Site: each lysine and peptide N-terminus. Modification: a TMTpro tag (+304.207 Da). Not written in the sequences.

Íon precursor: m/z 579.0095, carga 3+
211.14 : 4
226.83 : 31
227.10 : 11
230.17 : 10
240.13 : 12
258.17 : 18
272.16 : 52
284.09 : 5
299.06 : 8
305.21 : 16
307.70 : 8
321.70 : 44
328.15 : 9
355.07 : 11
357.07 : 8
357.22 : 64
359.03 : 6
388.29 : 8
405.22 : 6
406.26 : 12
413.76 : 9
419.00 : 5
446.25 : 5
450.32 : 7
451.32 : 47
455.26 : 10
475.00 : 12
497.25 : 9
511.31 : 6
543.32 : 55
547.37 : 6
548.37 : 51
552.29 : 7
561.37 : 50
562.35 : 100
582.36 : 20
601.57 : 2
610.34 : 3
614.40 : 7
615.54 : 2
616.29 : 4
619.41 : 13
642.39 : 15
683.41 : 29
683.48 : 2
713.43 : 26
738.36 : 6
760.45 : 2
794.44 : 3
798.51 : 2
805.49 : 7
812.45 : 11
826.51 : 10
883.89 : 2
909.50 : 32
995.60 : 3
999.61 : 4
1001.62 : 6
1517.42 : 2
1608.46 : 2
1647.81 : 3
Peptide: THVALPETMK
Assignment confidence: very high
Modifications: only the fixed ones; Molecular formula: C65[13C]14H133N15[15N]4O21S; Theoretical neutral mass: 1733.9995 Da; Mass error: +4.1 ppm; Backbone bonds with an ion: 9 of 9; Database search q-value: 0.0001; Protein match: Heme-binding protein Shr-like Hb-interacting domain-containing protein (Bd3259, Q6MIA7); Position in protein: 123-132; Taxon: Bdellovibrio bacteriovorus; Measured neutral mass: 1734.007 Da
Ions assigned:
211.14 : 4 int(LP)
226.83 : 31 ?
227.10 : 11 int(PE)
230.17 : 10 ?
240.13 : 12 ?
258.17 : 18 ?
272.16 : 52 b2 2+
284.09 : 5 ?
299.06 : 8 ?
305.21 : 16 tag ion
307.70 : 8 ?
321.70 : 44 b3 2+
328.15 : 9 int(PET)
355.07 : 11 ?
357.07 : 8 ?
357.22 : 64 b4 2+
359.03 : 6 ?
388.29 : 8 ?
405.22 : 6 ?
406.26 : 12 b1
413.76 : 9 b5 2+
419.00 : 5 ?
446.25 : 5 y5-H2O 2+
450.32 : 7 ?
451.32 : 47 y1
455.26 : 10 y5 2+
475.00 : 12 ?
497.25 : 9 ?
511.31 : 6 ?
543.32 : 55 b2
547.37 : 6 ?
548.37 : 51 ?
552.29 : 7 ?
561.37 : 50 ?
562.35 : 100 ?
582.36 : 20 y2
601.57 : 2 ?
610.34 : 3 ?
614.40 : 7 a3
615.54 : 2 ?
616.29 : 4 ?
619.41 : 13 ?
642.39 : 15 b3
683.41 : 29 y3
683.48 : 2 ?
713.43 : 26 b4
738.36 : 6 ?
760.45 : 2 ?
794.44 : 3 y4-H2O
798.51 : 2 a5
805.49 : 7 ?
812.45 : 11 y4
826.51 : 10 b5
883.89 : 2 ?
909.50 : 32 y5
995.60 : 3 ?
999.61 : 4 ?
1001.62 : 6 ?
1517.42 : 2 ?
1608.46 : 2 ?
1647.81 : 3 ?

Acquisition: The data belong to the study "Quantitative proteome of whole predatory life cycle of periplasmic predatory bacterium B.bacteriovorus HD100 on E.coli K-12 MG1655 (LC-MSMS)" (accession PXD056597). The sample derives from Bdellovibrio bacteriovorus HD100. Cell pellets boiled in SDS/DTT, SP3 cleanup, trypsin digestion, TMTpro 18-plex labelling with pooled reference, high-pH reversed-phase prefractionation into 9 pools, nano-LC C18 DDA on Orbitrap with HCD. Experimental condition: strain: HD100 and K-12 MG1655; material: cell pellet; genotype: wild type; medium: Ca/HEPES buffer. Proteolysis was carried out with trypsin. The data come from Orbitrap Fusion Lumos.